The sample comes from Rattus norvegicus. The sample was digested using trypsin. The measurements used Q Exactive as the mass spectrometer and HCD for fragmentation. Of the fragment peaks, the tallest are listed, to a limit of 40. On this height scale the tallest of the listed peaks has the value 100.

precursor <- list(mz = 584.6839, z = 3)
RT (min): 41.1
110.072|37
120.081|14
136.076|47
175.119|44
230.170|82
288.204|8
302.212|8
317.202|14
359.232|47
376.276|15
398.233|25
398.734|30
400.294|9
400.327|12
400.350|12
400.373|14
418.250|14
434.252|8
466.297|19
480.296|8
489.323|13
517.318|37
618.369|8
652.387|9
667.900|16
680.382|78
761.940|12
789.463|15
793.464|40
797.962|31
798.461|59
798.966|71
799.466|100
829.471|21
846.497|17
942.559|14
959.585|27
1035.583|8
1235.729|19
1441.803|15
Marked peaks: 136.076 [imm(Y)] | 175.119 [y1] | 230.170 [cleaved tag] | 302.212 [y3++] | 317.202 [b1] | 359.232 [y4++] | 418.250 [b2] | 480.296 [y6++] | 489.323 [a3] | 517.318 [b3] | 618.369 [y8++] | 652.387 [a4] | 667.900 [y9++] | 680.382 [b4] | 789.463 [b10++] | 793.464 [b5] | 829.471 [y5-NH3] | 846.497 [y5] | 942.559 [y6-NH3] | 959.585 [y6] | 1035.583 [b7] | 1235.729 [y8]
Peptide: (+229.16)-STVYIIENAK(+229.16)R
Confidence: 0.99
Alternatives: none
Mods: a TMT 6/10/11-plex tag on the N-terminus and a TMT 6/10/11-plex tag on K10 | Precursor mass error: -2.8 ppm | Intensity explained: 54% | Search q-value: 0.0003 | Protein: Phospholipid-transporting ATPase (Atp11c, D3ZFC5) | Measured neutral mass: 1751.030 Da